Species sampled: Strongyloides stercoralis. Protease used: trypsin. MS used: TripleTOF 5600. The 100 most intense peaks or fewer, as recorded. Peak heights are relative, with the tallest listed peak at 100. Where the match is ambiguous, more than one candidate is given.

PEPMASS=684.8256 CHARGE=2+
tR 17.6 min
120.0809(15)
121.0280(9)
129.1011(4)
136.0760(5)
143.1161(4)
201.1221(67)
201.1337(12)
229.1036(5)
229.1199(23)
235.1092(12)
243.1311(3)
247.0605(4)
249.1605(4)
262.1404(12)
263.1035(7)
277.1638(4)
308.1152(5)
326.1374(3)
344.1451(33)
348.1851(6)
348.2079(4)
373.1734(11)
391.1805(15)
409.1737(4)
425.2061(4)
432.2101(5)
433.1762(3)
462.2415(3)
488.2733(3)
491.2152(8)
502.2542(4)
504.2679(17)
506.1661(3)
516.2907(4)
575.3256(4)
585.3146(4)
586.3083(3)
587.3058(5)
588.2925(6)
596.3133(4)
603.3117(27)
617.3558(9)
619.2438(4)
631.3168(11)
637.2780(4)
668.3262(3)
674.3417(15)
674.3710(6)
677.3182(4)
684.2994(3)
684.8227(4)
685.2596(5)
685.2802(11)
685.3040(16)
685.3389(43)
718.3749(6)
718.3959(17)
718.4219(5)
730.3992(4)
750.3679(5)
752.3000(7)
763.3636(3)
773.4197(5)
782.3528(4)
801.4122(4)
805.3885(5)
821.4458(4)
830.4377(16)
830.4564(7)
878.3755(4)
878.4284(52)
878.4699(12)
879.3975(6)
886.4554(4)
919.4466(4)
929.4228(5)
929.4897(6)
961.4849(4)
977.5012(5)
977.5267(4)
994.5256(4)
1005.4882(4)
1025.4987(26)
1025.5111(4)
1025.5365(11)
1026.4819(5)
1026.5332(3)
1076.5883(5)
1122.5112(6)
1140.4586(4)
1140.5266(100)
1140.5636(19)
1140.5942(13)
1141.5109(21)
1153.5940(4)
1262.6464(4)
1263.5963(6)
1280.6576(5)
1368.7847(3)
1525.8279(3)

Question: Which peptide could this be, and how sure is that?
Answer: DIDFC(cam)TLLEDK
Confidence: almost certain
Also possible: nothing close

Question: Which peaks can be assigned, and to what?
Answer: 1140.5266 = y9, 201.1221 = a2, 878.4284 = y7, 344.1451 = b3, 1025.4987 = y8, 229.1199 = b2, 718.3959 = y6, 504.2679 = y4, 120.0809 = imm F, 391.1805 = y3, 235.1092 = internal DF-CO, 262.1404 = y2, 373.1734 = y3-H2O, 617.3558 = y5, 491.2152 = b4, 263.1035 = internal DF, 752.3000 = b6, 1122.5112 = y9-H2O, 684.8227 = p(2+), 129.1011 = y1-H2O, 326.1374 = b3-H2O
Likely interfering peptide: LYAINPEAGFFGVAPGTSNK [z=3] - 603.3117 = y6, 773.4197 = y8, 801.4122 = b7, 830.4377 = y9, 977.5012 = y10